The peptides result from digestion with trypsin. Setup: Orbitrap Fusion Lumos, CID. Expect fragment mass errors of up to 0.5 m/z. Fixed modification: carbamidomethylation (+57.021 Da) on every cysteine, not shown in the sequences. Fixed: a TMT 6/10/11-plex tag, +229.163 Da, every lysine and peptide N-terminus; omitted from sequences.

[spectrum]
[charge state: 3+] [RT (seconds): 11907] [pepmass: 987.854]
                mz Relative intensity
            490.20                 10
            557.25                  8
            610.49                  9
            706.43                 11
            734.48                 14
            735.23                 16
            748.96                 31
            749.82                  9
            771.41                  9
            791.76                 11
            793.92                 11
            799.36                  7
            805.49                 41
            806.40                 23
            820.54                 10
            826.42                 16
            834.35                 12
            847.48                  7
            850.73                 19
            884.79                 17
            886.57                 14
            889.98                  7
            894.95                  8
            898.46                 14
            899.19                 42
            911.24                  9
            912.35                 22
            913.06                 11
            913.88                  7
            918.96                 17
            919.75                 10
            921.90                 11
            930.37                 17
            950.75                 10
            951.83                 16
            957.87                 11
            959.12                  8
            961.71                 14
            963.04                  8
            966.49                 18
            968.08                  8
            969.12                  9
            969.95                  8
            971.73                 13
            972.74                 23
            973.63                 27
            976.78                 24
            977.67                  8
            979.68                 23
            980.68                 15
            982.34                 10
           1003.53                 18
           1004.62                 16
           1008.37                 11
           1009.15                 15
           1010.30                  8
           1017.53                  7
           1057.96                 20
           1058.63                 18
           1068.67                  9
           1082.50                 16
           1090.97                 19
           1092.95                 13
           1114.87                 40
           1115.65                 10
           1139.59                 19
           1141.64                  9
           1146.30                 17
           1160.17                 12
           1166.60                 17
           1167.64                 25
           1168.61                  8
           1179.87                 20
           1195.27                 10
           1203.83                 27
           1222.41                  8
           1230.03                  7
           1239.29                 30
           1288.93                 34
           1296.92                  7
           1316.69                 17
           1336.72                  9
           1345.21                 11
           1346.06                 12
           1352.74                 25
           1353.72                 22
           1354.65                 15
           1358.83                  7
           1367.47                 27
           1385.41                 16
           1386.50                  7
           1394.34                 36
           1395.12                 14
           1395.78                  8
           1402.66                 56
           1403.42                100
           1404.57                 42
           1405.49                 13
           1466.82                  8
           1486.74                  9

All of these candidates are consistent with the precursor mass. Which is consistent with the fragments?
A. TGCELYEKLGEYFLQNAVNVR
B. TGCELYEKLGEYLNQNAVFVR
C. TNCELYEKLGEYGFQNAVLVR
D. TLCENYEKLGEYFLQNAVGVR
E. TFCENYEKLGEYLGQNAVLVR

Answer: C
Matches (b and y ions) = 7 for A, 7 for B, 22 for C, 17 for D and 9 for E.

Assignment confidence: 0.99
Annotated peaks: 557.25 (y5) | 799.36 (y7) | 1003.53 (y9) | 1166.60 (y10) | 1352.74 (y12) | 912.35 (y14++) | 976.78 (y15++) | 1114.87 (y17++) | 734.48 (b4) | 847.48 (b5) | 1139.59 (b7) | 748.96 (b8++) | 805.49 (b9++) | 898.46 (b11++) | 1146.30 (b15++) | 1394.34 (b20++) | 1353.72 (y12 isotope)